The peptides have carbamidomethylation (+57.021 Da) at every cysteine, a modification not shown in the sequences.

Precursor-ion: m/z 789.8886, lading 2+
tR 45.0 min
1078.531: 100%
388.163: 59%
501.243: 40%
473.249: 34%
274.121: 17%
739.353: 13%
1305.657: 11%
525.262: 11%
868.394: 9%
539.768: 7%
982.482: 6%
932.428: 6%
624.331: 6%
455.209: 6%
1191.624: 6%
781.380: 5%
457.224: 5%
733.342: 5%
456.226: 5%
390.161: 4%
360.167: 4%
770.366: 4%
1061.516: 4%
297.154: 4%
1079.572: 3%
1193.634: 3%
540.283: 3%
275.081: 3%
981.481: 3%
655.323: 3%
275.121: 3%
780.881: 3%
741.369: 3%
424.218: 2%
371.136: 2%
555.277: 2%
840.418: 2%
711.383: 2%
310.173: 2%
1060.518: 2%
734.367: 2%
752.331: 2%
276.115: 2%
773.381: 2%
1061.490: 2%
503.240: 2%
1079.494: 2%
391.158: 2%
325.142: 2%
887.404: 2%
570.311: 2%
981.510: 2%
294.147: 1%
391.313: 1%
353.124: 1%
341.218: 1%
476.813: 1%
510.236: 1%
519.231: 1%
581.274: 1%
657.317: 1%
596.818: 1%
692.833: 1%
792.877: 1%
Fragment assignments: y2 at 310.173; y3 at 424.218; y4 at 525.262; y5 at 624.331; y6 at 739.353; y7 at 868.394; y8 at 981.481; y9 at 1078.531; y9 2+ at 539.768; y10 at 1191.624; y11 at 1305.657; y12 2+ at 733.342; b2 at 274.121; b3 at 388.163; b4 at 501.243; b6 at 711.383; b7 at 840.418; y9-H2O at 1060.518; y9-NH3 at 1061.516; b3-NH3 at 371.136; b5-NH3 at 581.274; a3 at 360.167; a4 at 473.249; precursor-H2O 2+ at 780.881; precursor-NH3 2+ at 781.380; CN internal at 275.081; PLED internal at 455.209; LEDV internal at 457.224; PLEDVT internal at 655.323
Ranked matches:
* LCNIPLEDVTNYK (prob. 99%)
PTMs: only the fixed ones | Calculated monoisotopic mass: 1577.7759 Da | Intensity explained: 81% | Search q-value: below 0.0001 | Stretches of unproven order: Y12-K13

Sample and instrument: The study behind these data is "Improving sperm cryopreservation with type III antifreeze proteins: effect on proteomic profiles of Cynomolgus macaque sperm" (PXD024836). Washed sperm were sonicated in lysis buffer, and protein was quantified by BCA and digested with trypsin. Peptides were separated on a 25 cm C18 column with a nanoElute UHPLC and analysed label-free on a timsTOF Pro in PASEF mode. The proteins were cleaved with trypsin. Recorded on timsTOF Pro.